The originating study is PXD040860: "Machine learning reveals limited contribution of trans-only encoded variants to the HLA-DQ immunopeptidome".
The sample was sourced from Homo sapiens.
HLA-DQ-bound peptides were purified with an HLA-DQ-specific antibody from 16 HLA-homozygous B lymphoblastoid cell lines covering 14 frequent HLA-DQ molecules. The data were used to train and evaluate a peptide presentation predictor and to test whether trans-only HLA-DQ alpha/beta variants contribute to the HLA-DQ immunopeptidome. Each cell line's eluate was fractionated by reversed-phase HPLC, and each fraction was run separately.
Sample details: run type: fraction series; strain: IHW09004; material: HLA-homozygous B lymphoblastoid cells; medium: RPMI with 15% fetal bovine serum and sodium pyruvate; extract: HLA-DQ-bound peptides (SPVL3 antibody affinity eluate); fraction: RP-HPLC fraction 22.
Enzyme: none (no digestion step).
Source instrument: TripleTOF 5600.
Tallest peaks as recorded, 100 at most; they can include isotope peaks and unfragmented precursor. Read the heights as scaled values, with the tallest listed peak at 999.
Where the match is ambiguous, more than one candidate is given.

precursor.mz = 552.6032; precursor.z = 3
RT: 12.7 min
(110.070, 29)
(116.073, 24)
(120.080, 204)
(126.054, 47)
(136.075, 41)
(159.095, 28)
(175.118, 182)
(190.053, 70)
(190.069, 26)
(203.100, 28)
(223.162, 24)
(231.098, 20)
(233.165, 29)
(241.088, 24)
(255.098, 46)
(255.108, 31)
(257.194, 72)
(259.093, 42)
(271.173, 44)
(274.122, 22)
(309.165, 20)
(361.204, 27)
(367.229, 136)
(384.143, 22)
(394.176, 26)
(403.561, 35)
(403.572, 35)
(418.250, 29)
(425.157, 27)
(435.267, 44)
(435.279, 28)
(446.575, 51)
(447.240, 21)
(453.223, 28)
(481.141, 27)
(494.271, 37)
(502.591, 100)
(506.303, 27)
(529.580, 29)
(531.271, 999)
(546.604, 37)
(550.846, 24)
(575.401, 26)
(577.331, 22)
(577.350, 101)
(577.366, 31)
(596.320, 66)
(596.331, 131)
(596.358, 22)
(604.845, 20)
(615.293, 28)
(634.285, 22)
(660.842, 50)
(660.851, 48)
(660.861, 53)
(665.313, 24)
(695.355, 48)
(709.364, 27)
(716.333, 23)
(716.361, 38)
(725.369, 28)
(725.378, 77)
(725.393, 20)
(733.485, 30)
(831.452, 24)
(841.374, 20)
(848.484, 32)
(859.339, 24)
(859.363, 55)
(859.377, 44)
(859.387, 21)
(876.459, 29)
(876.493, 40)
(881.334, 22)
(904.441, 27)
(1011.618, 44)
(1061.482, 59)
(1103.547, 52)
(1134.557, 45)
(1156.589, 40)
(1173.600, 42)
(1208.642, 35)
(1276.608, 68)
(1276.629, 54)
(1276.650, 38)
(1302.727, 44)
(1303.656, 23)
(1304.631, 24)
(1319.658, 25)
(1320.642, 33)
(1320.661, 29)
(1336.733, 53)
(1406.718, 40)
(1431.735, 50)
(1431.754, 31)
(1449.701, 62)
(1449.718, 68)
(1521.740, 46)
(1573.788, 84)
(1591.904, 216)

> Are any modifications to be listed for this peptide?
Yes. Reportable: acetylation on the N-terminus and oxidation on M1.

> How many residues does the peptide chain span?
13 amino acid residues.

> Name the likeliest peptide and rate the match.
(ac)-M(ox)EEGFRDRAAFIR
Estimated confidence: 99%

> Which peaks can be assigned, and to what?
120.080 -> imm(F), 175.118 -> y(1), 190.053 -> b(1), 255.098 -> b(2)-64, 271.173 -> y(2)-17, 367.229 -> y(6)^2+, 403.561 -> y(10)^3+, 418.250 -> y(3)-17, 435.267 -> y(3), 446.575 -> y(11)^3+, 494.271 -> y(8)-17^2+, 506.303 -> y(4), 531.271 -> precursor-64^3+, 546.604 -> precursor-18^3+, 577.350 -> y(5), 596.320 -> y(10)-17^2+, 604.845 -> y(10)^2+, 660.842 -> y(11)-17^2+, 725.369 -> y(12)-17^2+, 831.452 -> y(7)-17, 848.484 -> y(7), 859.363 -> b(7)-64, 1208.642 -> y(10), 1320.661 -> y(11)-17, 1449.718 -> y(12)-17